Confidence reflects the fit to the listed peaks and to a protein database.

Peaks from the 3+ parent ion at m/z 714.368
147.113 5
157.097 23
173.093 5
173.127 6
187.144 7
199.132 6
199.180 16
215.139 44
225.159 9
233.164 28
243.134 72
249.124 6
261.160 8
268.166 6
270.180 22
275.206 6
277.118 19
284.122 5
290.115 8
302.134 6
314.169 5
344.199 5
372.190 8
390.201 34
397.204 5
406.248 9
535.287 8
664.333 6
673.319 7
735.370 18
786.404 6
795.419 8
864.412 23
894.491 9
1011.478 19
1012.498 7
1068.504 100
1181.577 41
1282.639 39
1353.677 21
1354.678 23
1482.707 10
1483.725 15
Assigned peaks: [(147.113, "y1 +K"), (275.206, "y2 +K"), (406.248, "y3 +M"), (535.287, "y4 +E"), (664.333, "y5 +E"), (735.370, "y6 +A"), (864.412, "y7 +E"), (1011.478, "y8 +F"), (1068.504, "y9 +G"), (1181.577, "y10 +L"), (1282.639, "y11 +T"), (1353.677, "y12 +A"), (1482.707, "y13 +E"), (157.097, "b2 +GV"), (270.180, "b3 +I"), (173.093, "int AT"), (187.144, "int TL-CO"), (215.139, "int TL"), (233.164, "int FL-CO"), (243.134, "int IE"), (249.124, "int EF-CO"), (261.160, "int FL"), (277.118, "int EF"), (284.122, "int EAT-H2O"), (302.134, "int EAT"), (314.169, "int LEA"), (372.190, "int IEF-H2O"), (390.201, "int IEF"), (1354.678, "y12 iso1")]
Peptide: GVIEFLEATLGFEAEEMKK
Estimated confidence: secure, 99%
Elemental formula: C97H153N21O31S | Intensity explained: 85% | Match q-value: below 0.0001 | Protein's organism: Saccharomyces cerevisiae | Neutral mass: 2140.082 Da | Order not shown by the fragments: G1-V2, E4-L6

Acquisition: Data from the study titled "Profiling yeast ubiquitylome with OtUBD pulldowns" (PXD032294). organism=Saccharomyces cerevisiae. The sample: material: whole cell lysate, affinity pulldown eluate; medium: YPD; time: mid-exponential phase. The peptides result from digestion with trypsin. The instrument used was Q Exactive.